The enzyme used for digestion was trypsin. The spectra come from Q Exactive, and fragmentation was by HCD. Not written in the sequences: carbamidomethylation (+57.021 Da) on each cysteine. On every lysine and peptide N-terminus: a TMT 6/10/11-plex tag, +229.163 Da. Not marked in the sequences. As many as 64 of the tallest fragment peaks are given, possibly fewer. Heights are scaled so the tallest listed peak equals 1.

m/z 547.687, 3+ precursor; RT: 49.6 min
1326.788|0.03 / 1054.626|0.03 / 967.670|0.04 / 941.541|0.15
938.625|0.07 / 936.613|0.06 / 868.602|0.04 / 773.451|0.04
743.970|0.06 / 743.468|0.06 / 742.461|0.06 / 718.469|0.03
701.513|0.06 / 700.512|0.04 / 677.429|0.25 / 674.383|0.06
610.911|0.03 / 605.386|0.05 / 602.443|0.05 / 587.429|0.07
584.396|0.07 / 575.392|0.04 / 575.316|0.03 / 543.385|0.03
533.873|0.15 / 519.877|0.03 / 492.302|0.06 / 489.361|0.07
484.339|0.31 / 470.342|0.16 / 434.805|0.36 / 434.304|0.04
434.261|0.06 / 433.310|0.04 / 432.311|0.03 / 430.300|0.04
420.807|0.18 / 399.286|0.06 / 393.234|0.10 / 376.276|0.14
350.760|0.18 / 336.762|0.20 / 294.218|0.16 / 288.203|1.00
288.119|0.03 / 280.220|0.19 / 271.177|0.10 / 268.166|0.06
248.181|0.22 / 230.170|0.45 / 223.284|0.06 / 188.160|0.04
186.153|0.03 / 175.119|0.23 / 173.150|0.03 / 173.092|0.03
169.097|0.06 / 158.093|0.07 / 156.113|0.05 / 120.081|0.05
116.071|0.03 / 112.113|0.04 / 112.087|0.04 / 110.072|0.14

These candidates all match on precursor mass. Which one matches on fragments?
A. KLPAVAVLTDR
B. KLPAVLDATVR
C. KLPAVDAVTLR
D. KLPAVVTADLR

(D)
b and y ions with a match: 14 for A, 14 for B, 16 for C and 19 for D.

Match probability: 99%
Fragment matches:
175.119 → y1
288.203 → y2
575.316 → y5
674.383 → y6
773.451 → y7
941.541 → y9
1054.626 → y10
587.429 → b1
294.218 → b1^2
700.512 → b2
350.760 → b2^2
399.286 → b3^2
868.602 → b4
434.805 → b4^2
967.670 → b5
484.339 → b5^2
533.873 → b6^2
584.396 → b7^2
677.429 → b9^2
158.093 → y1-NH3
271.177 → y2-NH3
575.392 → b7-H2O^2
610.911 → b8-H2O^2
169.097 → int. PA
173.092 → int. TA
268.166 → int. PAV
288.119 → int. TAD
112.087 → imm R-NH3
230.170 → cleaved tag